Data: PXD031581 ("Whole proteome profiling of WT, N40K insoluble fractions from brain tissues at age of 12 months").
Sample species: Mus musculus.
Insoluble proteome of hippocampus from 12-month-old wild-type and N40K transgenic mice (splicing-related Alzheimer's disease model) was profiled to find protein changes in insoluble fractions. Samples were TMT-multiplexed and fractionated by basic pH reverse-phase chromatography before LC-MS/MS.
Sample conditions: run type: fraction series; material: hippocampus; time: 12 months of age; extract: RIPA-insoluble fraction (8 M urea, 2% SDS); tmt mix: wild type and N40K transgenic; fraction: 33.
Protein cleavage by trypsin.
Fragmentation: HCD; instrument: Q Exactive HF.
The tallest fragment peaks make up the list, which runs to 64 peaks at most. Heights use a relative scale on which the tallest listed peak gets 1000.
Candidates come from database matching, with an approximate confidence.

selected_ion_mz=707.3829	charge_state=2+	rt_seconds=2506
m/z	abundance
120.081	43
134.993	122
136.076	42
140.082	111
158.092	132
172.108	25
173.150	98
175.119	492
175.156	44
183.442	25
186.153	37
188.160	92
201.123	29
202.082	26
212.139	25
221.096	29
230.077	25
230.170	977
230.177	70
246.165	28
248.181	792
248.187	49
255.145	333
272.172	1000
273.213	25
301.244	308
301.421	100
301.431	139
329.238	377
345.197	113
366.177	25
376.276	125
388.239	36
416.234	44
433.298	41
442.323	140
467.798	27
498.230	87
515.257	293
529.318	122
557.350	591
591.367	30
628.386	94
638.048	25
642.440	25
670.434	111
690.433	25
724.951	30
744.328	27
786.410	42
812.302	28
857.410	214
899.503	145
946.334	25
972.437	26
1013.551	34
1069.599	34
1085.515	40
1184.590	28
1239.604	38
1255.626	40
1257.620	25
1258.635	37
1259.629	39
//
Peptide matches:
  [TMT6plex]-VLDINDNEPR, 99%
Chemical formula: C57[13C]4H101N16[15N]O21; Calculated mass: 1412.7462 Da; Share of listed intensity explained: 64%; Cleavages seen: 8 of 9; From protein: Cadherin 19, type 2 (Cdh19, E9Q3A7); Residues: 136-145; Taxon: Mus musculus
Peak labels: 158.09 -> y1-17, 175.12 -> y1, 202.08 -> internal-ND-28, 230.08 -> internal-ND, 230.17 -> intact tag, 255.15 -> y2-17, 272.17 -> y2, 301.24 -> a1, 329.24 -> b1, 442.32 -> b2, 498.23 -> y4-17, 515.26 -> y4, 557.35 -> b3, 642.44 -> a4, 670.43 -> b4, 744.33 -> y6, 857.41 -> y7, 899.50 -> b6, 972.44 -> y8, 1013.55 -> b7, 1085.52 -> y9